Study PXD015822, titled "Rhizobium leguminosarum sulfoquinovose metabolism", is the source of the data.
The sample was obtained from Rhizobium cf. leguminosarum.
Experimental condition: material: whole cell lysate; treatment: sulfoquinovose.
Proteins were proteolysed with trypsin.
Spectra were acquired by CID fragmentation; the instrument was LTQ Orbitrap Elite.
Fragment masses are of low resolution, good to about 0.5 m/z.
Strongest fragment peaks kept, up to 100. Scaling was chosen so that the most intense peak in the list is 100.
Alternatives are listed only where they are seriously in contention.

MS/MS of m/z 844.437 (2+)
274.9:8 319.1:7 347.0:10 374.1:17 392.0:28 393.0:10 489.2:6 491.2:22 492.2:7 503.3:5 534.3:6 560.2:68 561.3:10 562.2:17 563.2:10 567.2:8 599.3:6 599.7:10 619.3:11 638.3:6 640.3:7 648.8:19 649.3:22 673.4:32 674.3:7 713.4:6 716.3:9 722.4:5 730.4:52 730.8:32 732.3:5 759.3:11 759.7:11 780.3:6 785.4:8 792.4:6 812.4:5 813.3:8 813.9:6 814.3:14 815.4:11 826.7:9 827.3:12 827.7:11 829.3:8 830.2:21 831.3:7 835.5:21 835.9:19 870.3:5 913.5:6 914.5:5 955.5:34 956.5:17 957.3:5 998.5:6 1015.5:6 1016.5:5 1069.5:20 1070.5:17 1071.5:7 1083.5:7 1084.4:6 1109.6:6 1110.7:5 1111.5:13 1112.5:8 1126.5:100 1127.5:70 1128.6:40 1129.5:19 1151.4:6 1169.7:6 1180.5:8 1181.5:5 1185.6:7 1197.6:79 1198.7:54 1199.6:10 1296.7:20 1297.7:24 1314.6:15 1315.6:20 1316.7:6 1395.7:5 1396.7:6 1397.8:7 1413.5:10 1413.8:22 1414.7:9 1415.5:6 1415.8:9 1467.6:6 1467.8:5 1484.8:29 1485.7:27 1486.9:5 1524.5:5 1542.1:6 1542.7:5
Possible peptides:
1. DLYVAGNNPALGEVAGK | 0.99
Modifications: none
Chemical formula: C74H118N20O25
Bonds covered: 12 of 16
Observed mass: 1686.859 Da
Order taken from the database: D1-L2, N8-A10, G16-K17
Assigned peaks: 503.3 = y5, 560.2 = y6, 673.4 = y7, 955.5 = y10, 1069.5 = y11, 1126.5 = y12, 1197.6 = y13, 599.3 = y13^2+, 1296.7 = y14, 648.8 = y14^2+, 730.4 = y15^2+, 491.2 = b4, 562.2 = b5, 619.3 = b6, 1015.5 = b10, 1185.6 = b12, 1314.6 = b13, 1413.8 = b14, 1484.8 = b15, 1109.6 = y12-NH3, 374.1 = b3-H2O, 716.3 = b7-NH3, 829.3 = b8-H2O, 998.5 = b10-NH3, 1111.5 = b11-NH3, 1297.7 = b13-NH3, 1395.7 = b14-H2O, 1396.7 = b14-NH3, 1467.6 = b15-NH3, 534.3 = a5, 835.5 = parent-H2O^2+, 492.2 = b4 13C, 561.3 = y6 13C, 674.3 = y7 13C, 956.5 = y10 13C, 1016.5 = b10 13C, 1070.5 = y11 13C, 1110.7 = y12-NH3 13C, 1112.5 = b11-NH3 13C, 1127.5 = y12 13C, 1198.7 = y13 13C, 1414.7 = b14 13C, 1485.7 = b15 13C